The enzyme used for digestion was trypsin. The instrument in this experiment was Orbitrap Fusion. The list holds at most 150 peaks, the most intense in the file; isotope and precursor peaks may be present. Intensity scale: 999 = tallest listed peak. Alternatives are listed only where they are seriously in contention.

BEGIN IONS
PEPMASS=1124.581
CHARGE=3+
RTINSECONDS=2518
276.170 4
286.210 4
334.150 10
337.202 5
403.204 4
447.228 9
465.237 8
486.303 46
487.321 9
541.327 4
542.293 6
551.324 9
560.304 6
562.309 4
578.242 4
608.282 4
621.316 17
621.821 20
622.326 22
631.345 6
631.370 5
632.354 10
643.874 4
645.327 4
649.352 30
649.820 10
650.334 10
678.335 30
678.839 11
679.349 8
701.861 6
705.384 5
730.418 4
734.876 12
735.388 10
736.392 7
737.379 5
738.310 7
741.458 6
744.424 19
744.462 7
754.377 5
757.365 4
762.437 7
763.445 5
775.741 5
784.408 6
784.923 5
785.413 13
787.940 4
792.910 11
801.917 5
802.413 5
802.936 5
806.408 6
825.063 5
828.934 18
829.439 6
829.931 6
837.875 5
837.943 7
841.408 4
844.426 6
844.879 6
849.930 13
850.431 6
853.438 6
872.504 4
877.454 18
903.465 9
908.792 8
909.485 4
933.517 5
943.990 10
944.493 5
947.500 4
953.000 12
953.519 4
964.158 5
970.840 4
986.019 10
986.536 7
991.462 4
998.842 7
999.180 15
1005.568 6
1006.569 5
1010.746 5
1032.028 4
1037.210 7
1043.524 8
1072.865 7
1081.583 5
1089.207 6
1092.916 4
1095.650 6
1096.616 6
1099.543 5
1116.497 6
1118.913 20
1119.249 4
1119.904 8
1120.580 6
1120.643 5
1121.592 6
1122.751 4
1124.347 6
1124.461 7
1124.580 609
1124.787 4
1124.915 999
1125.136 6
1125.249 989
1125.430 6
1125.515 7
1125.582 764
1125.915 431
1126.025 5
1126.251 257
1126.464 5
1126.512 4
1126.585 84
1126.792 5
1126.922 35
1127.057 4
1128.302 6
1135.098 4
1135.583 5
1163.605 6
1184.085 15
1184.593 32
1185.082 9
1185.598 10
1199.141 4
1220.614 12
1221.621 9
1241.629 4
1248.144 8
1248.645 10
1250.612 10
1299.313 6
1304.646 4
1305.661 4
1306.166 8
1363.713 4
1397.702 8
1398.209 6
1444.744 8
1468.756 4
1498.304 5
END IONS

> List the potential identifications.
TYLSLALDKPANDISAMVIGGHGDTTMIPLTR
How sure: 0.99

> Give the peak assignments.
276.17 = y2; 486.30 = y4; 730.42 = y6; 1241.63 = y11; 621.32 = y11^2; 649.82 = y12^2; 678.34 = y13^2; 1468.76 = y14; 734.88 = y14^2; 784.41 = y15^2; 849.93 = y16^2; 1135.58 = y22^2; 1184.09 = y23^2; 1248.14 = y24^2; 1397.70 = y27^2; 998.84 = y29^3; 465.24 = b4; 649.35 = b6; 762.44 = b7; 877.45 = b8; 1005.57 = b9; 701.86 = b13^2; 801.92 = b15^2; 1220.61 = b24^2; 841.41 = y16-17^2; 1127.06 = y22-17^2; 447.23 = b4-18; 560.30 = b5-18; 631.35 = b6-18; 744.42 = b7-18; 792.91 = b15-18^2; 828.93 = b16-17^2; 943.99 = b18-17^2; 1118.91 = precursor-17^3; 1124.58 = precursor^3; 621.82 = y11^2 iso1; 622.33 = y11^2 iso2; 678.84 = y13^2 iso1; 763.45 = b7 iso1; 802.41 = b15^2 iso1; 829.44 = b16-17^2 iso1; 850.43 = y16^2 iso1; 944.49 = b18-17^2 iso1; 999.18 = y29^3 iso1; 1006.57 = b9 iso1; 1119.25 = precursor-17^3 iso1; 1124.92 = precursor^3 iso1; 1125.25 = precursor^3 iso2; 1125.58 = precursor^3 iso3; 1184.59 = y23^2 iso1; 1248.65 = y24^2 iso1; 1398.21 = y27^2 iso1